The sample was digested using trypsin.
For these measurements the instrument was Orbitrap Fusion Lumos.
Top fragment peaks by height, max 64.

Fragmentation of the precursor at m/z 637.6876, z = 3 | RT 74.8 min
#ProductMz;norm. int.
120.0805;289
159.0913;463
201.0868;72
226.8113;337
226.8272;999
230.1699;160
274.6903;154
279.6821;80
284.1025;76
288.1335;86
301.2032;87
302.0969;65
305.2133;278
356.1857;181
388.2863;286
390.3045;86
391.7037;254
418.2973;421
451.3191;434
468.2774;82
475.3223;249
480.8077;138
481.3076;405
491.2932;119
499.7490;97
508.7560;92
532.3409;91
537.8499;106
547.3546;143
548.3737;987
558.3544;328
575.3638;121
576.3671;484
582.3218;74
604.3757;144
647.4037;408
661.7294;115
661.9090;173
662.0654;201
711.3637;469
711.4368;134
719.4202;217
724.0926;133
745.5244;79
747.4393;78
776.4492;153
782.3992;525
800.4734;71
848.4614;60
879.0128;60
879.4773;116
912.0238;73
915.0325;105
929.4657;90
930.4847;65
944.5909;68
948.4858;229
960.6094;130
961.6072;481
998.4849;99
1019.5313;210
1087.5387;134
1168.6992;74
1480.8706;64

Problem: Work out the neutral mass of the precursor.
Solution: From (m/z − 1.00728) × 3 we get 1910.041 Da.

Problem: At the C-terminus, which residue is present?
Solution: Lysine, symbol K.

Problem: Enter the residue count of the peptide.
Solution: Residue count: 11.

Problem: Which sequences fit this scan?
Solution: (+304.21)-YNEAFSAIYPK(+304.21)
Match probability: 99%

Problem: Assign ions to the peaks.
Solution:
120.08,immonium F
274.69,y2++
305.21,whole tag
451.32,y1
468.28,b1
548.37,y2
582.32,b2
711.36,b3
711.44,y3
782.40,b4
929.47,b5
998.48,b6-H2O
1087.54,b7
Probable co-eluting peptide: (+304.21)-LGTAEGDAWNK(+304.21)DTFIPTVGK(+304.21)R (5+, m/z 638.56): b2 475.32, b3 576.37, b4 647.40, b5 776.45, y6 961.61, b8 1019.53